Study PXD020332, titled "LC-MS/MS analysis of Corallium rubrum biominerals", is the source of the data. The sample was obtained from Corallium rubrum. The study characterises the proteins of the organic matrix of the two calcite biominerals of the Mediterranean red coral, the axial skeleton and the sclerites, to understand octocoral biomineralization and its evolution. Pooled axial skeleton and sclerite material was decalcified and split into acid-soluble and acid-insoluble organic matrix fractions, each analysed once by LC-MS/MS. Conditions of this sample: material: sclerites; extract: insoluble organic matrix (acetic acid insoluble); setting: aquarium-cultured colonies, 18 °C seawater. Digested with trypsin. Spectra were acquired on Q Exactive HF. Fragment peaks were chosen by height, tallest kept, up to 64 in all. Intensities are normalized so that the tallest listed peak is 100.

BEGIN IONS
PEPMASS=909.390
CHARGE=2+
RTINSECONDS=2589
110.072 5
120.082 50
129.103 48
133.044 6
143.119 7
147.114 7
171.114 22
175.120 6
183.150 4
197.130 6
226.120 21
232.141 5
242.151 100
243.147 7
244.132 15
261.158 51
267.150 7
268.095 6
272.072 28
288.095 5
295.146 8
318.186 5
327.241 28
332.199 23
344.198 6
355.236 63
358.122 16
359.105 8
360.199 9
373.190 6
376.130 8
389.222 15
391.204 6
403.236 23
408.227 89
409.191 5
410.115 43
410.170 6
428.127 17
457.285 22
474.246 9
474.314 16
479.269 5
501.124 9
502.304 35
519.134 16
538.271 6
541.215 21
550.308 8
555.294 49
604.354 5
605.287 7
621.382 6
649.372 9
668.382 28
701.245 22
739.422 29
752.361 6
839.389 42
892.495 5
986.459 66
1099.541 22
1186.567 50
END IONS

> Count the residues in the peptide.
Number of residues: 15.

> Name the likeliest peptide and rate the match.
(pyro)-QC(cam)SC(cam)ISIFSFMNQGR (confidence 0.99)

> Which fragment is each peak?
120.082 = imm F, 133.044 = imm C(cam), 175.120 = y1, 232.141 = y2, 272.072 = b2, 359.105 = b3, 360.199 = y3, 474.246 = y4, 501.124 = b4-H2O, 519.134 = b4, 605.287 = y5, 701.245 = b6-H2O, 752.361 = y6, 839.389 = y7, 986.459 = y8, 1099.541 = y9, 1186.567 = y10